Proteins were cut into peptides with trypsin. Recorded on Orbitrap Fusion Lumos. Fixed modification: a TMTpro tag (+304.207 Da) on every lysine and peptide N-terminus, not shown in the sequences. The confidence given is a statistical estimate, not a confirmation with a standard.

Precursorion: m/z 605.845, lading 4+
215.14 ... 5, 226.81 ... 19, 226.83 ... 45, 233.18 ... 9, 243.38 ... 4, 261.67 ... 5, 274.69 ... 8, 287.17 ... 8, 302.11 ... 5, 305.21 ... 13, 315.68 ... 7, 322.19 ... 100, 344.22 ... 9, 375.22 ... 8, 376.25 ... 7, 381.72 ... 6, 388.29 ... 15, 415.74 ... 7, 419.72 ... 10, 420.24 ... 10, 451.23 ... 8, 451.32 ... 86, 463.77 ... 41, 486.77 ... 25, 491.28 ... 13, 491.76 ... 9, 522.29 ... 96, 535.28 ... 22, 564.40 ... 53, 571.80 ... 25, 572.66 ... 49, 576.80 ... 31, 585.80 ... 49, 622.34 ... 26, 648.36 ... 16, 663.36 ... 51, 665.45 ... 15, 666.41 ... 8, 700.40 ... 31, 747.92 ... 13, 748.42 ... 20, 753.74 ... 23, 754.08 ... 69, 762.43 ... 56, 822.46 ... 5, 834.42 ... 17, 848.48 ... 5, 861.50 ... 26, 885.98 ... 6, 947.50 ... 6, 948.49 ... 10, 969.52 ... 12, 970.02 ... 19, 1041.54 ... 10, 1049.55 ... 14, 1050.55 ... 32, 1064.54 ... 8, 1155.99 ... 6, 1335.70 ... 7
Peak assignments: whole tag at 305.21; y2+ at 322.19; b1+ at 376.25; y5++ at 463.77; b2+ at 491.28; b11+++ at 700.40; b8++ at 747.92; b8++ isotope at 748.42; b5+ at 834.42; b6+ at 947.50
Peptide call: ADLDDIKDGKDFR - 99%
Mods: only the fixed ones; Elemental formula: C88[13C]21H177N21[15N]6O33; Calculated mass: 2419.3529 Da; Bond coverage: 6 of 12